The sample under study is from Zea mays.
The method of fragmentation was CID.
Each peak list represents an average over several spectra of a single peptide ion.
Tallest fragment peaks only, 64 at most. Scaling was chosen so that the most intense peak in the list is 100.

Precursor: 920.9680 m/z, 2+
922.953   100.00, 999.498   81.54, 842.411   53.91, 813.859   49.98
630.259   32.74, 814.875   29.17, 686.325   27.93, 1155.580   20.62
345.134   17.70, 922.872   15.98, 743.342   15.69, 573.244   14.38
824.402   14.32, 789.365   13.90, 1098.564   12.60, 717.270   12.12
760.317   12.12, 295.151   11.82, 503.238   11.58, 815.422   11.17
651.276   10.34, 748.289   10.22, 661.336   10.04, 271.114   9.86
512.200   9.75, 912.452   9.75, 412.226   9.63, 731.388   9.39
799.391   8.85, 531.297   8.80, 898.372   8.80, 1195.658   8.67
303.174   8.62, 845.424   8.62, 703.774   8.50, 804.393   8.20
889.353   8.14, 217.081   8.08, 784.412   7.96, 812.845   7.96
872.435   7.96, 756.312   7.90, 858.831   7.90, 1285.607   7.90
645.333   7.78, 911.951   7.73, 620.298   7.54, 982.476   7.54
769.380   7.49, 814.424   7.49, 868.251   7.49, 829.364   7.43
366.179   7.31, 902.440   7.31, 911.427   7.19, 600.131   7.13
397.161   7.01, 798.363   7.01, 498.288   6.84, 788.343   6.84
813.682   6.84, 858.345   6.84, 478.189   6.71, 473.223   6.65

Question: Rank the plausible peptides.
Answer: VISEQEGVPIEELN[Deamidated]AGR
Confidence: very strong, 99%

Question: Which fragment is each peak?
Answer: y3 = 303.174 | internal SEQ = 345.134 | b6 = 686.325 | b7 = 743.342 | y7 = 789.365 | a8 = 814.424 | y15++ = 814.875 | b8-H2O = 824.402 | b8 = 842.411 | y8 = 902.440 | precursor-H2O++ = 911.951 | precursor-NH3++ = 912.452 | y9-NH3 = 982.476 | y9 = 999.498 | y10 = 1098.564 | y11 = 1155.580

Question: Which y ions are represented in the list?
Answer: y3, y7, y8, y9, y10, y11 and y15.

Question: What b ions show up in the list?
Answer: b6, b7 and b8.

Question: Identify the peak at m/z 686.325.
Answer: At m/z 686.325 the ion is b6, which denotes the first 6 residues (VISEQE), charge 1+.